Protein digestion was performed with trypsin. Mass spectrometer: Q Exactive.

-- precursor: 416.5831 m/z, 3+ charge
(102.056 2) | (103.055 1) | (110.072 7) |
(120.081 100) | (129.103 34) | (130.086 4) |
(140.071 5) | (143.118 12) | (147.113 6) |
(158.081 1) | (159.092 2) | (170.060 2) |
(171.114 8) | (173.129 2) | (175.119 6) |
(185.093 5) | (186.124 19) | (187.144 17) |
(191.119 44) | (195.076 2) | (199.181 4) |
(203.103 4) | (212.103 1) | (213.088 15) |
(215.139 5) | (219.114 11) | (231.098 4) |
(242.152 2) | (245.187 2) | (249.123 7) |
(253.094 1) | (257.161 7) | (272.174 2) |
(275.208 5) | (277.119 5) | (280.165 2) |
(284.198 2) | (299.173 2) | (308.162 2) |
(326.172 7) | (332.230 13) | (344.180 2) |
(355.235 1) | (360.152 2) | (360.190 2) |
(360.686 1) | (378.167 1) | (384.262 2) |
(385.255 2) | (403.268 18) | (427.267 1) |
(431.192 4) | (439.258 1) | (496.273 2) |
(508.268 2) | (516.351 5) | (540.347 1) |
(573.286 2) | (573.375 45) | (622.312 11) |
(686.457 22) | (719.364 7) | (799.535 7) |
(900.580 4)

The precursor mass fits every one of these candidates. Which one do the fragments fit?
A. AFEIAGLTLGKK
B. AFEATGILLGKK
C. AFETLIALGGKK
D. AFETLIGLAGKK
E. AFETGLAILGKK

Answer: D
b and y ion matches: 5 for A, 5 for B, 8 for C, 10 for D and 6 for E.

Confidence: very high, 99%
Peak annotations: 147.11 = y1+, 275.21 = y2+, 332.23 = y3+, 403.27 = y4+, 516.35 = y5+, 573.38 = y6+, 686.46 = y7+, 799.54 = y8+, 900.58 = y9+, 219.11 = b2+, 129.10 = y1-H2O+, 130.09 = y1-NH3+, 385.26 = y4-H2O+, 431.19 = b4-H2O+, 191.12 = a2+, 143.12 = int(IG-CO), 171.11 = int(IG), 186.12 = int(GK), 187.14 = int(TL-CO), 203.10 = int(ET-CO), 213.09 = int(ET-H2O), 215.14 = int(TL), 231.10 = int(ET), 242.15 = int(GLA), 249.12 = int(FE-CO), 257.16 = int(AGK), 277.12 = int(FE), 284.20 = int(LIG), 299.17 = int(GLAG), 326.17 = int(ETL-H2O), 344.18 = int(ETL), 355.24 = int(IGLA), 378.17 = int(FET), 102.06 = E immonium, 120.08 = F immonium